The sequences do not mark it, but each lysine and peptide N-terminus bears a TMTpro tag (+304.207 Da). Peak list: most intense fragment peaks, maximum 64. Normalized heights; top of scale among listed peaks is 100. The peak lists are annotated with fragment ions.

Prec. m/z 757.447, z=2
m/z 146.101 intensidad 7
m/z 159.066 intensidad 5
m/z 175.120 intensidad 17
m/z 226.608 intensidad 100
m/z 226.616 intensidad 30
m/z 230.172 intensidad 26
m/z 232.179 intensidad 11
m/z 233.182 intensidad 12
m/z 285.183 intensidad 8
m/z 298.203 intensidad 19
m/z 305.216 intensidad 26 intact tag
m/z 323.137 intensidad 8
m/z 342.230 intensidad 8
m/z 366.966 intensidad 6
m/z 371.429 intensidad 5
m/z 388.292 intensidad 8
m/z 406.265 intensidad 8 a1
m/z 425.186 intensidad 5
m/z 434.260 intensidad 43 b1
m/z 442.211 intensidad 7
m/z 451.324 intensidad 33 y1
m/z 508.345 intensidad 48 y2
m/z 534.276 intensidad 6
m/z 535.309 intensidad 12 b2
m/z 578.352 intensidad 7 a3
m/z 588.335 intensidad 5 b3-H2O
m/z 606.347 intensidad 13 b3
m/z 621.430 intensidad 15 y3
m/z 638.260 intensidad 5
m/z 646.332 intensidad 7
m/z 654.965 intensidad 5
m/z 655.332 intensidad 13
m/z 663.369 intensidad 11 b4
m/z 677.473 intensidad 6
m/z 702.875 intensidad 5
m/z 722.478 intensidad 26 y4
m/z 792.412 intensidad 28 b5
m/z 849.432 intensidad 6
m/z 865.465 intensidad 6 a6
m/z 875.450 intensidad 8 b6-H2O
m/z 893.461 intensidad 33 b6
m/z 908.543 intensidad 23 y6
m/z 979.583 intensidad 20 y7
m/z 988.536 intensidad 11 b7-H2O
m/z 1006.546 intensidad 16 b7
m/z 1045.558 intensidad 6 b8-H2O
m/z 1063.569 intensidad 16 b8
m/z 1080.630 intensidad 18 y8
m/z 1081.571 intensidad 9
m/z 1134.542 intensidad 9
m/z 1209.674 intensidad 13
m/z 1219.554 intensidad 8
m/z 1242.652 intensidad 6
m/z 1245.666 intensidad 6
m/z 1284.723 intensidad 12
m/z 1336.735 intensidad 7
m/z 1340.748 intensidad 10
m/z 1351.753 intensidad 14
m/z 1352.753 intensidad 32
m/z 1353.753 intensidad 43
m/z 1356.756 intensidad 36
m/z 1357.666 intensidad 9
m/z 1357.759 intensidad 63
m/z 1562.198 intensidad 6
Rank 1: ETAGETLGK (0.99)
Mods: only the fixed ones
Chemical formula: C53[13C]14H114N12[15N]4O22
Share of listed intensity explained: 41%
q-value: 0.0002
Order not fixed by the main ion series: none

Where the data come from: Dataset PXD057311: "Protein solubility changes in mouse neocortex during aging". Taxon: Mus musculus. Experimental condition: run type: fraction series; material: neocortex; fraction: basic pH fraction 54. The peptides come from proteins digested with trypsin. Peptides were fragmented with HCD and the spectra were recorded on Orbitrap Exploris 480.